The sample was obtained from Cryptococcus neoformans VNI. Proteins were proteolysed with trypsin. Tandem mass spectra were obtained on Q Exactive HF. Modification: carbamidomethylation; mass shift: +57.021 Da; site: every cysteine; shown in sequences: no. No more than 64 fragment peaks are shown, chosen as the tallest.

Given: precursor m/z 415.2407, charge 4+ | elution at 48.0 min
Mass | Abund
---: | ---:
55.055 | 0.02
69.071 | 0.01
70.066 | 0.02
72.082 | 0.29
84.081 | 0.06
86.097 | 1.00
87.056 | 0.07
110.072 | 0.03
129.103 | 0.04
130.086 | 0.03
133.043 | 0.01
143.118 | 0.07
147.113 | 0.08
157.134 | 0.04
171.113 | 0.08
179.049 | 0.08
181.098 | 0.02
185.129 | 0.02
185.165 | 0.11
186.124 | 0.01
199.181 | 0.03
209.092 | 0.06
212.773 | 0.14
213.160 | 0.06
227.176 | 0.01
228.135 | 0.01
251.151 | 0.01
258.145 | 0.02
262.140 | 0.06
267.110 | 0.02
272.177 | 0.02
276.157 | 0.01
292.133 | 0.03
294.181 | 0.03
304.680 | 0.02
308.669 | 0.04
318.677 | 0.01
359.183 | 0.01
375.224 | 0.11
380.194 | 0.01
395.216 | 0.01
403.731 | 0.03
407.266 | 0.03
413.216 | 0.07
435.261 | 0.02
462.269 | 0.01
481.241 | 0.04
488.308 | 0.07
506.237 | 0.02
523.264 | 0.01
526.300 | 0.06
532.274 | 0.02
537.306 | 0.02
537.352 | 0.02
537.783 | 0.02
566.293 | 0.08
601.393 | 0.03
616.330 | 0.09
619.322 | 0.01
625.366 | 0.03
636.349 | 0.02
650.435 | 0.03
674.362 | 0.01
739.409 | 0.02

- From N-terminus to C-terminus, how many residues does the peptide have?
  15 residues.

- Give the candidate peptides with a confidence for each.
  KAHGEIVALNVIHEK
Estimated probability: 99%

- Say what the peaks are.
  {"Imm-V": 72.082, "Imm-K-NH3": 84.081, "Imm-L/I": 86.097, "Imm-N": 87.056, "Imm-H": 110.072, "y1-H2O": 129.103, "y1-NH3": 130.086, "VA-CO internal": 143.118, "y1": 147.113, "AL-CO internal": 157.134, "VA internal": 171.113, "AL internal": 185.129, "IV-CO internal": 185.165, "IV internal": 213.160, "LN internal": 228.135, "IH internal": 251.151, "y2-H2O": 258.145, "HE internal": 267.110, "y2": 276.157, "b6 2+": 318.677, "IHE internal": 380.194, "b8-NH3 2+": 395.216, "b8 2+": 403.731, "y3": 413.216, "y8 2+": 462.269, "b5-NH3": 506.237, "b5": 523.264, "y4": 526.300, "b6-NH3": 619.322, "y5": 625.366, "b6": 636.349, "y6": 739.409}

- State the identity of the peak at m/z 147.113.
  It is y1 at m/z 147.113: the last residue (K), charge 1+.

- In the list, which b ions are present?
  b5, b6 and b8.

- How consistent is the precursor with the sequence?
  Theoretical m/z 415.2401; mass error +1.5 ppm.

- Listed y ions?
  y1, y2, y3, y4, y5, y6 and y8.